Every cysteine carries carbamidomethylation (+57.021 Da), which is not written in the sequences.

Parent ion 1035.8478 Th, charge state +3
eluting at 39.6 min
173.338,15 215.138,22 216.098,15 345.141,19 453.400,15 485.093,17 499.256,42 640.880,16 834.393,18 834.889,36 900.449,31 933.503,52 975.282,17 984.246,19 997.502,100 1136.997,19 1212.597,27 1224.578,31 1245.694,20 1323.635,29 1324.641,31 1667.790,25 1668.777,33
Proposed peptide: ELTDEELASHVVTNEILNTPPVM(ox)PESPK (confidence 60%)
Precursor neutral mass: 3104.522 Da
Marked peaks: 215.138 (a2); 216.098 (internal-TN); 345.141 (internal-TNE); 499.256 (y9++); 834.393 (b15++); 834.889 (b15++ iso1); 900.449 (y8); 933.503 (y9-CH4SO); 997.502 (y9); 1212.597 (y11); 1224.578 (b11); 1323.635 (b12); 1324.641 (b12 iso1); 1667.790 (b15)

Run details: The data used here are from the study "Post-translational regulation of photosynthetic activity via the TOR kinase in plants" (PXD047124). The sample material stems from Nicotiana benthamiana. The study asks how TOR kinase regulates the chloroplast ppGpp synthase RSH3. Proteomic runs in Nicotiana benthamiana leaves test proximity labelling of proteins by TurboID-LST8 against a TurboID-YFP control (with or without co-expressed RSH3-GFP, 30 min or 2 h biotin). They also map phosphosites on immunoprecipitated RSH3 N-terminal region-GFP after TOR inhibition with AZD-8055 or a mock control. Conditions of this sample: material: leaf; treatment: biotin labelling; extract: streptavidin enrichment of biotinylated proteins. Proteolysis: trypsin. Acquired on Q Exactive with HCD.